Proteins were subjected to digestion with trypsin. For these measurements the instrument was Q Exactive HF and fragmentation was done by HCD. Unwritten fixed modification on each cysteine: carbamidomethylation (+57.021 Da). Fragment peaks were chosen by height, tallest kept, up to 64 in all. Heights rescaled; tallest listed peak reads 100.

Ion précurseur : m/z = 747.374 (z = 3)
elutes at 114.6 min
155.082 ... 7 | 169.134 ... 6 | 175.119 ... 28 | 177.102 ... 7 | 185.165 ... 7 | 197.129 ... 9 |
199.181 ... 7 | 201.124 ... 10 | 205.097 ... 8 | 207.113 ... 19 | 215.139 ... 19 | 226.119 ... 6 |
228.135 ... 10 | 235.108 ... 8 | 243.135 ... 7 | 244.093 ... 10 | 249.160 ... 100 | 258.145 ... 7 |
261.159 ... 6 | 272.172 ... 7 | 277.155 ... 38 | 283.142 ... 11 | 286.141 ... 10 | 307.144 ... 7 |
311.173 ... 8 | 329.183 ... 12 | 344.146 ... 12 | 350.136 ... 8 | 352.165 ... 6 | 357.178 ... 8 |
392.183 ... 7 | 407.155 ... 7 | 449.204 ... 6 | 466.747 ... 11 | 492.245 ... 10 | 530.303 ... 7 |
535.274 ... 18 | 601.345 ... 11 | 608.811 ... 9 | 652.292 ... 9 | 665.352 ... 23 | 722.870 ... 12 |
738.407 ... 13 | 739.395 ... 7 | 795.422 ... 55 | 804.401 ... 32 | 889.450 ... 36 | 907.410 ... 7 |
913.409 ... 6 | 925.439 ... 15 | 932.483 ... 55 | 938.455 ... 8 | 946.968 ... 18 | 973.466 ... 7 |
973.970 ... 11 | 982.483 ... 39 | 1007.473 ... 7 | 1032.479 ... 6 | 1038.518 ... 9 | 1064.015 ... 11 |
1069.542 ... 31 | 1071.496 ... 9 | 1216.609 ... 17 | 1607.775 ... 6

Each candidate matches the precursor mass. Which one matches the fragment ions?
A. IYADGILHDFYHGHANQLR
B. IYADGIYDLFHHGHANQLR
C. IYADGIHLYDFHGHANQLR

B - IYADGIYDLFHHGHANQLR. Matched b and y ions stand at 14 for A, 20 for B and 14 for C.

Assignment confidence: 99%
Peak assignments: 175.119 [y1], 207.113 [int(YA-CO)], 235.108 [int(YA)], 244.093 [int(ADG)], 249.160 [a2], 261.159 [int(LF)], 277.155 [b2], 286.141 [int(DGI)], 350.136 [int(YAD)], 357.178 [int(ADGI)], 392.183 [int(IYD)], 407.155 [int(YADG)], 449.204 [int(DGIY)], 466.747 [y8++], 530.303 [y4], 535.274 [y9++], 601.345 [y5], 608.811 [y10++], 665.352 [y11++], 722.870 [y12++], 738.407 [y6], 795.422 [y7], 804.401 [y13++], 889.450 [y15++], 932.483 [y8], 938.455 [y16-NH3++], 946.968 [y16++], 973.466 [y17-H2O++], 973.970 [y17-NH3++], 982.483 [y17++], 1064.015 [y18++], 1069.542 [y9], 1216.609 [y10], 1607.775 [y13]